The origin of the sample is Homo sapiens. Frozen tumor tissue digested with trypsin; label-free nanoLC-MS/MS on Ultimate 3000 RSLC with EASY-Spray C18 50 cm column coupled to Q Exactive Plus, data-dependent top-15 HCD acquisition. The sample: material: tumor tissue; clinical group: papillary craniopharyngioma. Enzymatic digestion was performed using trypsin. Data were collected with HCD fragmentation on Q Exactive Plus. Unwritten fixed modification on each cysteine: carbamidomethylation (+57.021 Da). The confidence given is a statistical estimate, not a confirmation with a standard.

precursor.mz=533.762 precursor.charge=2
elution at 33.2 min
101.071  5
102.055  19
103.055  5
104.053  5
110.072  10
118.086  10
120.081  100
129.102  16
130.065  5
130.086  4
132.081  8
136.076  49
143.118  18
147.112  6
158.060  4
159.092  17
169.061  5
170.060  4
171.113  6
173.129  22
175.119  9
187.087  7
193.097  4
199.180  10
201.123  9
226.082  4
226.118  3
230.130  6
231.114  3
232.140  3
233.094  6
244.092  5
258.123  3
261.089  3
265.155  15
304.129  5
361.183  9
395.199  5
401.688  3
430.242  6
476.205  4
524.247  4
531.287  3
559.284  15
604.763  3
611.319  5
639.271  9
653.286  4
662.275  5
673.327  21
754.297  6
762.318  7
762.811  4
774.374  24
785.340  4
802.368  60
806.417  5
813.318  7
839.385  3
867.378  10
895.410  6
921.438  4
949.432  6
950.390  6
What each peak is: 102.055 [immonium E] | 118.086 [y1+] | 120.081 [immonium F] | 265.155 [y2+] | 401.688 [b7++] | 430.242 [b4+] | 531.287 [a5+] | 559.284 [b5+] | 673.327 [b6+] | 774.374 [a7+] | 785.340 [b7-NH3+] | 802.368 [b7+] | 921.438 [a8+] | 949.432 [b8+]
Rank 1: RTTAENEFV
Confidence: 0.98
Explained intensity: 44%
Backbone bonds with an ion: 5 of 8
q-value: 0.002
Precursor neutral mass: 1065.509 Da